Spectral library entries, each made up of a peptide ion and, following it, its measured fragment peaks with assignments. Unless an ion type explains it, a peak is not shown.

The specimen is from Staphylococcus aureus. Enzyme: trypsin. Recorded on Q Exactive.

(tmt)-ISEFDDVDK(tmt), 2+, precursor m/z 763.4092
1183.57   314 (y8), 1165.56   29 (y8-18)
1150.55   339 (b8), 1132.53   21 (b8-18)
1096.54   62 (y7), 1078.53   17 (y7-18)
1035.52   92 (b7), 967.49   137 (y6)
936.45   456 (b6), 918.44   17 (b6-18)
821.42   305 (b5), 820.42   111 (y5)
803.41   15 (b5-18), 754.41   103 (p-18^2)
705.40   271 (y4), 590.37   308 (y3)
559.33   247 (b3), 541.32   21 (b3-18)
531.33   78 (a3), 491.30   148 (y2)
474.28   16 (y2-17), 430.29   132 (b2)
402.29   21 (a2), 378.13   19 (internal-FDD)
376.28   794 (y1), 359.25   15 (y1-17)
343.25   331 (b1), 315.26   284 (a1)
230.17   999 (whole tag), 217.08   19 (internal-SE)
120.08   17 (immonium F)
Confidence: near certain

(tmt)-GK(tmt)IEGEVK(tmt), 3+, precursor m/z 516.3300
1260.79   51 (y7), 1171.71   198 (b7)
1143.71   109 (a7), 1072.64   491 (b6)
1044.64   213 (a6), 943.60   87 (b5)
903.54   106 (y6), 886.58   334 (b4)
858.58   124 (a4), 790.45   199 (y5)
757.53   89 (b3), 729.54   181 (a3)
661.41   356 (y4), 644.45   139 (b2)
616.45   110 (a2), 604.39   62 (y3)
475.34   224 (y2), 376.28   526 (y1)
287.19   54 (b1), 230.17   999 (whole tag)
Confidence: near certain